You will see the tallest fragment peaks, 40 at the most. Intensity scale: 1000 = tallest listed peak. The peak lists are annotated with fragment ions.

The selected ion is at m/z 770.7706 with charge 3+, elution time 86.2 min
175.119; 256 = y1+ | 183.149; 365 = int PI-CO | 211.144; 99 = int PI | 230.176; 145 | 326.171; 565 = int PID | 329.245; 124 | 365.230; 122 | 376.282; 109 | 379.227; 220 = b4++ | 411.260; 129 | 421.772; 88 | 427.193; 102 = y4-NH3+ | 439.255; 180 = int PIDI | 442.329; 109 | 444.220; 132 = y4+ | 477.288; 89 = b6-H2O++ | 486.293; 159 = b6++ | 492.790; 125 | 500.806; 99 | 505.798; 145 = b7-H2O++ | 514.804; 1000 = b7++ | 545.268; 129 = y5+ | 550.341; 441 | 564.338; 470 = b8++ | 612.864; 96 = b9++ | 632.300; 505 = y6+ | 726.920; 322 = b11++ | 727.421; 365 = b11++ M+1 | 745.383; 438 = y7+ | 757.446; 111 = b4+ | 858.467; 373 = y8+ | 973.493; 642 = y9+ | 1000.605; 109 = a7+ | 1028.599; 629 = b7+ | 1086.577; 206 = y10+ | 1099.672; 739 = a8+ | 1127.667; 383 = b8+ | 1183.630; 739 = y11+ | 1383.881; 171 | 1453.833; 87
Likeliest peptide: (+229.16)-RIEELTGVPIDIISTGPDR - 0.99
PTMs: a TMT 6/10/11-plex tag on the N-terminus
Intensity explained: 85%
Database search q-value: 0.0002
Source protein: Adenylosuccinate synthetase (purA, P0A7D6)
Taxon: Escherichia coli
Observed mass: 2309.290 Da

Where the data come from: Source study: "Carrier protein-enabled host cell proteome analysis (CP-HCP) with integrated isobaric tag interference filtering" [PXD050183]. The biological material was derived from Escherichia coli. Sample details: strain: DH5-alpha; material: cell lysate digest; medium: LB broth. Peptides were generated by digestion with trypsin. Measured on Orbitrap Fusion (HCD).